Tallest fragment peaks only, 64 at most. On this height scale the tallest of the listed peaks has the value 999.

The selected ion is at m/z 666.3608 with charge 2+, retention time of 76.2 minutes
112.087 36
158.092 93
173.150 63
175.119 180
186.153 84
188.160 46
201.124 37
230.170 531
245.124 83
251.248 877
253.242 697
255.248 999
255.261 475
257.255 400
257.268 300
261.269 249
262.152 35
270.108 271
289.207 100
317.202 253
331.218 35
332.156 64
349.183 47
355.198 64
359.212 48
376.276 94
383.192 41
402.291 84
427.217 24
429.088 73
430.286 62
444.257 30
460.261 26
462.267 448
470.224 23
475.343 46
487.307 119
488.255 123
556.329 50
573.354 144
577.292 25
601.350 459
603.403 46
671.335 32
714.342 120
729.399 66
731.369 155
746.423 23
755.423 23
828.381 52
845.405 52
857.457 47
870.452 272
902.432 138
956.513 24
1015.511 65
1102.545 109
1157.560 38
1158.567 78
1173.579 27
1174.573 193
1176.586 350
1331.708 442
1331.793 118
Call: [TMT6plex]-SIGNPGDLSSR 99%
Backbone bonds with an ion: 9 of 10 | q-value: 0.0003 | Source protein: Acetyl-CoA acyltransferase 1 (A0A3Q2CLQ9) | Position in protein: 158-168 | Precursor neutral mass: 1330.707 Da | Stretches of unproven order: P5-G6
Peak labels: 112.087 (R-NH3 immonium) | 158.092 (y1-NH3) | 175.119 (y1) | 230.170 (intact tag) | 245.124 (y2-NH3) | 262.152 (y2) | 270.108 (int PGD) | 289.207 (a1) | 317.202 (b1) | 332.156 (y3-NH3) | 349.183 (y3) | 383.192 (int PGDL) | 402.291 (a2) | 430.286 (b2) | 444.257 (y4-H2O) | 462.267 (y4) | 470.224 (int PGDLS) | 487.307 (b3) | 573.354 (a4) | 577.292 (y5) | 601.350 (b4) | 714.342 (y7-NH3) | 731.369 (y7) | 755.423 (b6) | 828.381 (y8-NH3) | 845.405 (y8) | 870.452 (b7) | 902.432 (y9) | 1015.511 (y10) | 1331.708 (precursor)

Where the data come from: Sample source (organism): Cyprinodon variegatus. The sample: run type: fraction series; material: liver; sex: male; TMT mix: 5 ethinyl estradiol 100 ng/L pools and 5 solvent control (DMSO) pools; time: 7 days exposure. The protease here was trypsin. Spectrometer: LTQ Orbitrap Elite.